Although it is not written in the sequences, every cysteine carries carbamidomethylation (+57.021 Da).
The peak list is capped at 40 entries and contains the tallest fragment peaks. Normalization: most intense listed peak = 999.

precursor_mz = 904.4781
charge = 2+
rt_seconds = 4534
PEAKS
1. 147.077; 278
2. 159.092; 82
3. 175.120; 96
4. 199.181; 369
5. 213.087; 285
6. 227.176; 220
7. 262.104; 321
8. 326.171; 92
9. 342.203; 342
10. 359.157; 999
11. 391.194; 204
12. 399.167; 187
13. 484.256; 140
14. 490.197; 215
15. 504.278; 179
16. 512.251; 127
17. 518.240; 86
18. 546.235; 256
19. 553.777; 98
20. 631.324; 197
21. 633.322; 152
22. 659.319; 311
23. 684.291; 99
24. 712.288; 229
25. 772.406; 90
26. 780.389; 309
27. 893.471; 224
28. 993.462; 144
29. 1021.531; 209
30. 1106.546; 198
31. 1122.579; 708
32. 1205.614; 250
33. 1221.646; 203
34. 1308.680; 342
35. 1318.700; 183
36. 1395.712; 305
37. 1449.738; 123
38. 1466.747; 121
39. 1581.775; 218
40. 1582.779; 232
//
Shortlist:
#1 LLDASSVTQLFELSER, 99%
Matched intensity: 47%
Backbone bonds with an ion: 13 of 15
Observed mass: 1806.942 Da
Residues whose order the peaks leave open: S14-E15
Identified fragments: y1 = 175.120; y3 = 391.194; y4 = 504.278; y5 = 633.322; y6 = 780.389; y7 = 893.471; y8 = 1021.531; y9 = 1122.579; y10 = 1221.646; y11 = 1308.680; y12 = 1395.712; y13 = 1466.747; y14 = 1581.775; b2 = 227.176; b3 = 342.203; a2 = 199.181; y14 isotope = 1582.779
Further peaks fit a co-eluting peptide: CWDLHPAILVIMPDQ/2 at m/z 904.45, with y1 = 147.077; y2 = 262.104; y3 = 359.157; y4 = 490.197; b5 = 712.288; b8 = 993.462; b9 = 1106.546; b10 = 1205.614; b11 = 1318.700; b12 = 1449.738

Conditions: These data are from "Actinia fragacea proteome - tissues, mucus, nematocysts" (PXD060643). The biological source of the sample is Actinia fragacea. The proteins underwent trypsin digestion. How were the spectra acquired? On Q Exactive HF, using HCD.